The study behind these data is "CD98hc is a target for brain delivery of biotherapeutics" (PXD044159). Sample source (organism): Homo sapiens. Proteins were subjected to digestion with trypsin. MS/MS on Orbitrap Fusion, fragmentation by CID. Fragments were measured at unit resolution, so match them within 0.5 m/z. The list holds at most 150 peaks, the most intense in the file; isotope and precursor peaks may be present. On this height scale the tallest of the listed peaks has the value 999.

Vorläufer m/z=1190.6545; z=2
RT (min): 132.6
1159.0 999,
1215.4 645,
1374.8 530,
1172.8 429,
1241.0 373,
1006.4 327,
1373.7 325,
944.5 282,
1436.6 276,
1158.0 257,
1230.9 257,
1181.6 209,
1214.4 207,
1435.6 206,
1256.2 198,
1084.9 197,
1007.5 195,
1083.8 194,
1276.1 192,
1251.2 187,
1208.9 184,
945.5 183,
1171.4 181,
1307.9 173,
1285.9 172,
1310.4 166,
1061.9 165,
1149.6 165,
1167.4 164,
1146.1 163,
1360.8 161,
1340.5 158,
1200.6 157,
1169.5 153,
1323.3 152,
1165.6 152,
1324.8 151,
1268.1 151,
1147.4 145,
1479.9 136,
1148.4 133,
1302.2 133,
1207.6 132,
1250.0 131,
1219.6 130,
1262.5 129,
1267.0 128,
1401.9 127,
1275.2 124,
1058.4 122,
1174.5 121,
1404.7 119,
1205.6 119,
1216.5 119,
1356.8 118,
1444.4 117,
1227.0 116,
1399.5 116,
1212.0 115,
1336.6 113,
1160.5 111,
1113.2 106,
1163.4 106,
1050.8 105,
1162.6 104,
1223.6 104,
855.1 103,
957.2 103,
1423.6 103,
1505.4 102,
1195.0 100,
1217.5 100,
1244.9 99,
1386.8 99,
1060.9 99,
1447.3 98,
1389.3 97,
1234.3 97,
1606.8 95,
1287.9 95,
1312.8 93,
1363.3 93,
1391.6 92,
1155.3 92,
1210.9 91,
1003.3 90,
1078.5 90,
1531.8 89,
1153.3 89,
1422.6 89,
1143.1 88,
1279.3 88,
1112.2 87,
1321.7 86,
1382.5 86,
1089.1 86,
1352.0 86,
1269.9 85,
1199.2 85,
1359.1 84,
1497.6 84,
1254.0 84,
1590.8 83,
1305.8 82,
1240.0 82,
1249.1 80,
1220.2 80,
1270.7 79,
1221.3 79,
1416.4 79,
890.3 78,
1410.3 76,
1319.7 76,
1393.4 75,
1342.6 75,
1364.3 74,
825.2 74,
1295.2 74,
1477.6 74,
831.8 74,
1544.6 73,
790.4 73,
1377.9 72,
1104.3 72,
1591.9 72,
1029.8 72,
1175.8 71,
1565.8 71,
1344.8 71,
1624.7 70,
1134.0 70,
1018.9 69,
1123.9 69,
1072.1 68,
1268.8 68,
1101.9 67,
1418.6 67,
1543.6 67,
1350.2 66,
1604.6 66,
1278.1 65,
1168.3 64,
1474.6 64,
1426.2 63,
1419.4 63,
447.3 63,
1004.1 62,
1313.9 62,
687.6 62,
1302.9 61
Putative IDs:
- (tmt)-NIFWTDSN(deam)LDRIEVAK(tmt) - very weak
Measured neutral mass: 2379.294 Da
Peak assignments:
* 447.3 = y2
* 790.4 = b4
* 944.5 = y6
* 945.5 = y6 13C
* 1006.4 = b6
* 1007.5 = b6 13C
* 1172.8 = y8
* 1181.6 = precursor-H2O++
* 1374.8 = y10
* 1418.6 = b10-H2O
* 1436.6 = b10
* 1590.8 = y12
* 1591.9 = y12 13C